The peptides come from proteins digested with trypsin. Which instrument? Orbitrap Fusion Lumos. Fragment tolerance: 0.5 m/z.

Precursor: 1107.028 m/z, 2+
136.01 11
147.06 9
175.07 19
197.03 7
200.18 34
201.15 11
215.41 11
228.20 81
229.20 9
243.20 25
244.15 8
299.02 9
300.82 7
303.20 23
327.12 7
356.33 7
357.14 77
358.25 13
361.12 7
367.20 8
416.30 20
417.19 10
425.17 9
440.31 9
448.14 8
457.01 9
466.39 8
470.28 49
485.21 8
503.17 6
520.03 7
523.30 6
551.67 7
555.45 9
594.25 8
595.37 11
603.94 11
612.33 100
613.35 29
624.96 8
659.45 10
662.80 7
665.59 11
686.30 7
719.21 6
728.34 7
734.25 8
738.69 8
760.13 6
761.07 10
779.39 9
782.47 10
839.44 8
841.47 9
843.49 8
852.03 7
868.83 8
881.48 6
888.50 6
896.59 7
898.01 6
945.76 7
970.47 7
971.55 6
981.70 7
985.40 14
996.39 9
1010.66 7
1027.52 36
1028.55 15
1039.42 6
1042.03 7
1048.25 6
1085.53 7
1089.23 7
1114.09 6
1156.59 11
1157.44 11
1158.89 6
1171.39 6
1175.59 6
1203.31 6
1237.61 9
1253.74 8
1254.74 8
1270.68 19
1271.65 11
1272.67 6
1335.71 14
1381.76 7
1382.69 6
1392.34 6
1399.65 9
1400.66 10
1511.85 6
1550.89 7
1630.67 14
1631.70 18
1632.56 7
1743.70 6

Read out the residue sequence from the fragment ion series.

Charge 2+ and m/z 1107.028 put the neutral mass of the precursor at 2212.041 Da.

y ions read from the C-terminal end; the starting point is water plus a proton (19.018):
y1 175.07: +156.05 = R
y2 303.20: +128.13 = K/Q
y3 416.30: +113.10 = L/I
y5 612.33: +196.03 = a gap that fits P + V (order open)
y7 841.47: +229.14 = a gap that fits D + N, or K/Q + T (order open)
y8 970.47: +129.00 = E
y9 1027.52: +57.05 = G
y10 1156.59: +129.07 = E
y11 1270.68: +114.09 = N
y12 1399.65: +128.97 = E
y14 1630.67: +231.02 = a gap that fits A + C(+57.02) (order open)
y15 1743.70: +113.03 = L/I
Taking the last y ion from MH+ leaves 469.35 = an unresolved gap

Beginning at a proton (1.007), read the b ions from the N-terminus:
b2 228.20: +227.19 = a gap that fits A + R, or K/Q + V, or L/I + N (order open)
b3 357.14: +128.94 = E
b4 470.28: +113.14 = L/I
b6 686.30: +216.02 = a gap that fits D + T, or E + S (order open)

Joining the ladders at b 686.30 and y 1630.67: 102.91 = C
Joining the ladders at b 686.30 and y 1399.65: 128.11 = K/Q

Sequence with mass gaps: {227.19}ELLC(K/Q)ENEGE{229.14}{196.03}L(K/Q)R. Mass does not tell L from I, so L stands for either.

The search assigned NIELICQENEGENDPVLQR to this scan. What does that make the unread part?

Gap 227.19 -> NI (227.127)
Gap 229.14 -> ND (229.070)
Gap 196.03 -> PV (196.121)
Whole peptide: calculated 2212.043 Da, measured 2212.041.

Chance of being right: 99%
Assigned peaks:
y1+	175.07
y2+	303.20
y3+	416.30
y5+	612.33
y7+	841.47
y8+	970.47
y9+	1027.52
y10+	1156.59
y11+	1270.68
y12+	1399.65
y14+	1630.67
y15+	1743.70
b2+	228.20
b3+	357.14
b4+	470.28
b6+	686.30
y5-NH3+	595.37
y12-H2O+	1381.76
b9-H2O+	1039.42
a2+	200.18
a5+	555.45
b3+ M+1	358.25
y5+ M+1	613.35
y9+ M+1	1028.55
y11+ M+1	1271.65
y12+ M+1	1400.66